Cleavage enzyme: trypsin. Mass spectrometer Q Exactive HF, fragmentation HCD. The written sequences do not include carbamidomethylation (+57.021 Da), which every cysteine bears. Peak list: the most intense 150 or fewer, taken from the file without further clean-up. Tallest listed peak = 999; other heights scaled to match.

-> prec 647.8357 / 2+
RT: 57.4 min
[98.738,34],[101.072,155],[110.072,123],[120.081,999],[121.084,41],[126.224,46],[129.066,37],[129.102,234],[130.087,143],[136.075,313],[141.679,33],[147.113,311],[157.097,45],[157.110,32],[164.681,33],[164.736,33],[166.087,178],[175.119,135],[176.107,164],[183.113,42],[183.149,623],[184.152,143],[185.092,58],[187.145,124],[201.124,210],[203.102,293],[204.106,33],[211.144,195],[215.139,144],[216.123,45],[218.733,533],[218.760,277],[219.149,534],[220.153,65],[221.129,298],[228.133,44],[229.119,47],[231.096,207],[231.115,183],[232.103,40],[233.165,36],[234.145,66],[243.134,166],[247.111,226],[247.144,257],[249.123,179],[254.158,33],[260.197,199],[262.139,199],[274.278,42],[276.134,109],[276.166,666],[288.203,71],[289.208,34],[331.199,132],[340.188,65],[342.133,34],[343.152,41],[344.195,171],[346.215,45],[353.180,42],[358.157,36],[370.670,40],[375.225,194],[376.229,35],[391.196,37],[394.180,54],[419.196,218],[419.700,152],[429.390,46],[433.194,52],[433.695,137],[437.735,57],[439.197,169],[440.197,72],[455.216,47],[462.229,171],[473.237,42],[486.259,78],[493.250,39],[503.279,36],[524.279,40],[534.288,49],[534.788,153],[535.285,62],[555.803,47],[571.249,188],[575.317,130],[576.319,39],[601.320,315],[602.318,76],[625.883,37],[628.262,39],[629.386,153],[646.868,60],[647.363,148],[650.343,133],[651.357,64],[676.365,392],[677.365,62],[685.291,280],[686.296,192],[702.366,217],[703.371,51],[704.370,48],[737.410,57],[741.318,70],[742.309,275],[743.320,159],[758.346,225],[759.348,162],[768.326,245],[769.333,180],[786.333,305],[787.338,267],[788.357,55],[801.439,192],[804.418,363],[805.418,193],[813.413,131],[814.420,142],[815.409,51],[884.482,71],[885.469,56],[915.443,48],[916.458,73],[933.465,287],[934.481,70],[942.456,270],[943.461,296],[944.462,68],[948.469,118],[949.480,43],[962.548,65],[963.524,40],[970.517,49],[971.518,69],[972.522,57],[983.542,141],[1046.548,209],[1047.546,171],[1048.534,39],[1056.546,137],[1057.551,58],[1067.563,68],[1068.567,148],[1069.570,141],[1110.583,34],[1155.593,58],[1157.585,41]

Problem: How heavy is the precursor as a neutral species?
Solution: Using (m/z − 1.00728) × 2, the mass is 1293.657 Da.

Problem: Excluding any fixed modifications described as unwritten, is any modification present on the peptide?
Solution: No, nothing to report.

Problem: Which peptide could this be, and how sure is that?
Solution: FTLEQTLADTR
Reliability: secure, 99%

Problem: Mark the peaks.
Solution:
Q immonium 101.07
F immonium 120.08
F immonium iso1 121.08
y1-H2O 157.11
y1 175.12
a2 221.13
b2-H2O 231.12
b2 249.12
y2 276.17
b3-H2O 344.20
y3 391.20
y4 462.23
b4-H2O 473.24
y5 575.32
y5 iso1 576.32
y6 676.37
y6 iso1 677.37
y7 804.42
y7 iso1 805.42
y8 933.47
y9 1046.55
y9 iso1 1047.55
Looks chimeric with: RPSDDGGTPIEYFQIDK (3+), giving y1 147.11, y2 262.14, y3 375.23, y4 503.28, b5 571.25, b7 685.29, b8 786.33, y6 813.41, y7 942.46